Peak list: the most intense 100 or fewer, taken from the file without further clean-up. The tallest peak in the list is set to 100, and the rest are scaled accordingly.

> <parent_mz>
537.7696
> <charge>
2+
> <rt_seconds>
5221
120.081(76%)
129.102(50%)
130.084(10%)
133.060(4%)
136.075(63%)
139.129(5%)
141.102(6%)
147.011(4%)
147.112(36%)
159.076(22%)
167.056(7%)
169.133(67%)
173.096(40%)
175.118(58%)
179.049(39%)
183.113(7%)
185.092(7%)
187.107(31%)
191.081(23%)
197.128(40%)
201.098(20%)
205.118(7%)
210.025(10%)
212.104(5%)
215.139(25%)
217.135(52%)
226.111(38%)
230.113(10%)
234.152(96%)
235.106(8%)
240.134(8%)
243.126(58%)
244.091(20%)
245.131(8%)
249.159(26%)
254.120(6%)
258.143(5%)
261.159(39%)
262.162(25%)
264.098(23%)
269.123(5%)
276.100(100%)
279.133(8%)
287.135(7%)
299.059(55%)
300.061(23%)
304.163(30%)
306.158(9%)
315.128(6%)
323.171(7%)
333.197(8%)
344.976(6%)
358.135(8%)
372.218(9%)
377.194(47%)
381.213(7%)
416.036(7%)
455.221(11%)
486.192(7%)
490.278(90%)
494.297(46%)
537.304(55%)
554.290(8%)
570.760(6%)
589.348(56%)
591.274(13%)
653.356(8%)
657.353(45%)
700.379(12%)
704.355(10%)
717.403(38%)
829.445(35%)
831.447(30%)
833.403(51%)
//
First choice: [+43.0058]-AENQVLAMR, very likely, 90%
Mods: carbamylation on the N-terminus | Explained intensity: 19% | Bond coverage: 7 of 8 | Protein match: B-cell receptor-associated protein 31 (BCAP31, P51572) | Residues: 205-213
Peak assignments:
175.118 y1
244.091 b2
306.158 y2
358.135 b3
377.194 y3
486.192 b4
490.278 y4
589.348 y5
700.379 y6-NH3
717.403 y6
831.447 y7

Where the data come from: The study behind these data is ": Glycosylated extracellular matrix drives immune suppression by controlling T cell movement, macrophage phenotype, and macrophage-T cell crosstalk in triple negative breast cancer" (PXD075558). The sample originates from Homo sapiens. Proteins were cut into peptides with trypsin. Instrument = Q Exactive.